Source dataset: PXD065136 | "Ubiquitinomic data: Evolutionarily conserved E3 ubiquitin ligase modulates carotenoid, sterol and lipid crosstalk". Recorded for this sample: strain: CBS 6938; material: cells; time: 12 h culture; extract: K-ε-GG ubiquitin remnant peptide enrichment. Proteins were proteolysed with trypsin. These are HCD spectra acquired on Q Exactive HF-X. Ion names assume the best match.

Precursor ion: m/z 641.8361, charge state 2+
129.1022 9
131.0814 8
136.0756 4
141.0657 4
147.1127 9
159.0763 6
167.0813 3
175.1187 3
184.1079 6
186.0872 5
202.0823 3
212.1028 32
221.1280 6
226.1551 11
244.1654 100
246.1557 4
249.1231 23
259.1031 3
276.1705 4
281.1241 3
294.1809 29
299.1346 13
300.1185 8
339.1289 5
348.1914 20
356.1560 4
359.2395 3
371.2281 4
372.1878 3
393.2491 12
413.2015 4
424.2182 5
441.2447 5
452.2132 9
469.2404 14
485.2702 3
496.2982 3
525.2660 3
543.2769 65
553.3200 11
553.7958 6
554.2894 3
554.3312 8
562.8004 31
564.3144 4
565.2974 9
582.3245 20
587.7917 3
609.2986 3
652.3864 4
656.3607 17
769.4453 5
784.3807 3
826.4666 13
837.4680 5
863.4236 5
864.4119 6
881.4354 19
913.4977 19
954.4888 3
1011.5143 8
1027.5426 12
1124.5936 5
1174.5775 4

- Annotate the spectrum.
  147.1127,y1
244.1654,y2
543.2769,y5
656.3607,y6
769.4453,y7
826.4666,y8
913.4977,y9
1027.5426,y10
1124.5936,y11
562.8004,y11(2+)
159.0763,b2
129.1022,y1-H2O
226.1551,y2-H2O
525.2660,y5-H2O
553.7958,y11-H2O(2+)
554.2894,y11-NH3(2+)
141.0657,b2-H2O
609.2986,b7-H2O
131.0814,a2
184.1079,PN-CO internal
202.0823,NS internal
212.1028,PN internal
259.1031,NSG internal
281.1241,PNS-H2O internal
299.1346,PNS internal
300.1185,PSD internal
356.1560,PNSG internal
371.2281,SGLI internal
372.1878,NSGL internal
413.2015,IPSD internal
469.2404,PNSGL internal
582.3245,PNSGLI internal

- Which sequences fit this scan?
    SAPNSGLIPSDPK (confidence 99%)

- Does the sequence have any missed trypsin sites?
  None present.

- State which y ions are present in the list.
  y1, y2, y5, y6, y7, y8, y9, y10 and y11.

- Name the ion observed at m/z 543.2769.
  The signal at m/z 543.2769 corresponds to y5, namely the last 5 residues (PSDPK), charge 1+.